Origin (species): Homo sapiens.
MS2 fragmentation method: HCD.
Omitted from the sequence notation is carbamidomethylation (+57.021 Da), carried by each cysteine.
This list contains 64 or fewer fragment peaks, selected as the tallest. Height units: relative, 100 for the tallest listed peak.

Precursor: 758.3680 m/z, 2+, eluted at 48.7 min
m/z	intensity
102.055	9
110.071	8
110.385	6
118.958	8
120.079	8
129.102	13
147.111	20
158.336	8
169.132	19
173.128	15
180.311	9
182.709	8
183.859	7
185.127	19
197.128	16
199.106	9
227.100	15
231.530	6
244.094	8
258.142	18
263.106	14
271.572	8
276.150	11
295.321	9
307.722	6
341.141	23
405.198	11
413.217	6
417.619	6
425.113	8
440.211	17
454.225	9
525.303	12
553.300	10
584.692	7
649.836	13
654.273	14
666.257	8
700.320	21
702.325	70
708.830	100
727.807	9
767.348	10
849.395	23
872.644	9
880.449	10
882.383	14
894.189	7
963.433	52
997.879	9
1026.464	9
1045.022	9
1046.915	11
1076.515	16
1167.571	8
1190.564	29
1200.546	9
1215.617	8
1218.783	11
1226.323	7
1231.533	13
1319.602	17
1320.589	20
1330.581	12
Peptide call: VPENINFPAEEEK
Confidence: confident
Also possible: none
Modified residues: none; Formula: C67H102N16O24; Calculated mass: 1514.7253 Da; Precursor error: -2.5 ppm; Explained intensity: 58%; Cleavages seen: 10 of 12; Precursor neutral mass: 1514.721 Da; Residues the ladder does not order: P8-E10
Matched peaks: 102.055 [imm(E)]; 120.079 [imm(F)]; 129.102 [y1-H2O]; 147.111 [y1]; 169.132 [a2]; 197.128 [b2]; 199.106 [int. PE-CO]; 227.100 [int. PE]; 258.142 [y2-H2O]; 276.150 [y2]; 341.141 [int. PEN]; 405.198 [y3]; 440.211 [b4]; 454.225 [int. PENI]; 525.303 [a5]; 553.300 [b5]; 700.320 [y12-NH3++]; 702.325 [y6]; 708.830 [y12++]; 849.395 [y7]; 963.433 [y8]; 1076.515 [y9]; 1190.564 [y10]; 1319.602 [y11]